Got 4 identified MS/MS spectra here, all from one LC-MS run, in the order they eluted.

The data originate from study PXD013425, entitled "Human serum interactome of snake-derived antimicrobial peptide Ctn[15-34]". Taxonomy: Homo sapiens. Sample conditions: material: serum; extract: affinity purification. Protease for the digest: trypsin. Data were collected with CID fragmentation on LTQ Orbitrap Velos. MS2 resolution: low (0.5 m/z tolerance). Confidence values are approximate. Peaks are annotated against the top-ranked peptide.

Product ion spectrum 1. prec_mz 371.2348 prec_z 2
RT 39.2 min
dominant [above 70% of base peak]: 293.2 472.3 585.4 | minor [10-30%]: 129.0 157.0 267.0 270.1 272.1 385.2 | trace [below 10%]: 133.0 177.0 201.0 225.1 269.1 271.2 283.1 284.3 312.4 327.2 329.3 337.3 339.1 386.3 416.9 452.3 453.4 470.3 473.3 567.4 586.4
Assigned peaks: y(2) (272.1), y(3) (385.2), y(4) (472.3), y(5) (585.4), y(5)²⁺ (293.2), b(2) (157.0), b(3) (270.1), b(5) (470.3), b(4)-H2O (339.1), b(5)-H2O (452.3), a(2) (129.0), a(4) (329.3), y(3)+i (386.3), b(5)-H2O+i (453.4), y(4)+i (473.3), y(5)+i (586.4)
Top candidate: GVISIPR
ID confidence: high, 90%
Runners-up: -

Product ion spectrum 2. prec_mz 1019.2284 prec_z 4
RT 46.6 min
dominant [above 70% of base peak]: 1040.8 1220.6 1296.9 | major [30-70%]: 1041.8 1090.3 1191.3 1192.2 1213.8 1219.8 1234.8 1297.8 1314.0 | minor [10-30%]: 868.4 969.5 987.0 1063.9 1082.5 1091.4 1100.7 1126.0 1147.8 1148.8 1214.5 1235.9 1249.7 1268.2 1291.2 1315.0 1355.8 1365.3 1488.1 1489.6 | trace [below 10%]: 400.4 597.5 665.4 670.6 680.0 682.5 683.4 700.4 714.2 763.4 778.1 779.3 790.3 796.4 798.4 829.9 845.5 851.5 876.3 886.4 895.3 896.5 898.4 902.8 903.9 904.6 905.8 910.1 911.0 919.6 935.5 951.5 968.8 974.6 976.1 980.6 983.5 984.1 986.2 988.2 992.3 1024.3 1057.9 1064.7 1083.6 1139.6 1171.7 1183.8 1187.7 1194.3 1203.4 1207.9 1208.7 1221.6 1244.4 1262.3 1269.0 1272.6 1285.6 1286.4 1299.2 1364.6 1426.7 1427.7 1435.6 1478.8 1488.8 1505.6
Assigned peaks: y(6) (597.5), y(11)²⁺ (670.6), y(12) (1426.7), y(16)²⁺ (983.5), y(18)²⁺ (1040.8), y(19)²⁺ (1090.3), y(20)²⁺ (1147.8), y(21)²⁺ (1191.3), y(22)²⁺ (1234.8), y(23)²⁺ (1285.6), y(24)²⁺ (1314.0), y(24)³⁺ (876.3), y(27)²⁺ (1488.1), y(27)³⁺ (992.3), y(34)³⁺ (1219.8), y(37)³⁺ (1296.9), b(8) (700.4), b(10) (886.4), b(12) (1100.7), b(13) (1187.7), b(16) (1505.6), b(10)-H2O (868.4), b(11)-H2O (969.5), b(12)-H2O (1082.5)
Top candidate: SVSGSPGQSVTISC[+57.0215]TGTSSDVGGYNYVSWYQQHPGKAPK
ID confidence: very high, 99%
Runners-up: -

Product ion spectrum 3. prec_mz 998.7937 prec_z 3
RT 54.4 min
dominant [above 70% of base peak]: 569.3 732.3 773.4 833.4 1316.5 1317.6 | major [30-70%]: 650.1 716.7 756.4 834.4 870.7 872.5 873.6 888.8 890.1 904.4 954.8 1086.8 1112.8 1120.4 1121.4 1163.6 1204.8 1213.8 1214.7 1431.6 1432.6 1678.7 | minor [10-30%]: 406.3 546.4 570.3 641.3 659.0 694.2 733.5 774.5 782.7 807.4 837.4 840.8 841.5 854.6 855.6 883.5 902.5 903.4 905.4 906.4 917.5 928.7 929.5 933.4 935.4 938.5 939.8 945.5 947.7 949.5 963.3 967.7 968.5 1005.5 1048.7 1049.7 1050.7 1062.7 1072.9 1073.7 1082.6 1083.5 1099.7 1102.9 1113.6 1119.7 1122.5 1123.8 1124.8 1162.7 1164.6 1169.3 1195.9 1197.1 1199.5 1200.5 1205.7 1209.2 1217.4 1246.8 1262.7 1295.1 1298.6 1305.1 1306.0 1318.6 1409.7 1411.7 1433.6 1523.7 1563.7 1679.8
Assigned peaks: y(3) (406.3), y(4) (569.3), y(5) (732.3), y(6) (833.4), y(7) (904.4), y(9) (1120.4), y(11) (1316.5), y(11)²⁺ (659.0), y(12) (1431.6), y(16)²⁺ (954.8), b(5) (546.4), b(7) (773.4), b(8) (872.5), b(10) (1086.8), b(11) (1217.4), b(14) (1563.7), b(14)²⁺ (782.7), b(15) (1678.7), b(16)²⁺ (888.8), b(22)²⁺ (1213.8), b(23)²⁺ (1295.1), y(11)-H2O (1298.6), b(7)-NH3 (756.4), b(9)-NH3 (968.5), b(11)-H2O (1199.5), b(13)²⁺ or y(12)²⁺ (716.7), y(8) or y(17)²⁺ (1005.5), y(4)+i (570.3), y(5)+i (733.5), b(7)+i (774.5), y(6)+i (834.4), y(7)+i (905.4), y(9)+i (1121.4), b(11)-H2O+i (1200.5), y(11)+i (1317.6), y(12)+i (1432.6), b(15)+i (1679.8)
Top candidate: DTSKNQVVLTMTNMDPVDTATYYC[+57.0215]AR
ID confidence: very high, 99%
Runners-up: -

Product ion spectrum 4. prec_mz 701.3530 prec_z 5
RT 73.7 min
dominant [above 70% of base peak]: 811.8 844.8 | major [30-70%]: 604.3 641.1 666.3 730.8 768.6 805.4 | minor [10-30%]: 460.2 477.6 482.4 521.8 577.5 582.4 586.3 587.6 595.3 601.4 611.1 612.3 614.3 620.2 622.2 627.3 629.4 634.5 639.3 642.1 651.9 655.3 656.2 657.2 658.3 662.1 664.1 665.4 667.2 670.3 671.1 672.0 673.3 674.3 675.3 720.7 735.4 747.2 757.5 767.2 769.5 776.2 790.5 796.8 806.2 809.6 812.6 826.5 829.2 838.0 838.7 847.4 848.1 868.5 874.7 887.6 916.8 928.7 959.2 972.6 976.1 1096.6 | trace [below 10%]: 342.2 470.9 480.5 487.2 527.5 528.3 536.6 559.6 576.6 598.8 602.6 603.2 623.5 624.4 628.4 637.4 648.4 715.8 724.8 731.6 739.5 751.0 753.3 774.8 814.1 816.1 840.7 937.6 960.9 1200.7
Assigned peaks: y(8) (868.5), y(12)²⁺ (641.1), y(20)³⁺ (730.8), y(21)³⁺ (768.6), b(6) (629.4), b(7) (757.5), b(9) (972.6), b(10)²⁺ (536.6), b(11) (1200.7), b(8)-H2O (826.5), y(4) or b(5) (482.4), y(22)³⁺ or y(7) (811.8), y(23)³⁺ or b(8) (844.8)
Top candidate: IHSGSFQSQVELSNDQEKAHLDIAGSLEGHLR
ID confidence: very high, 99%
Runners-up: -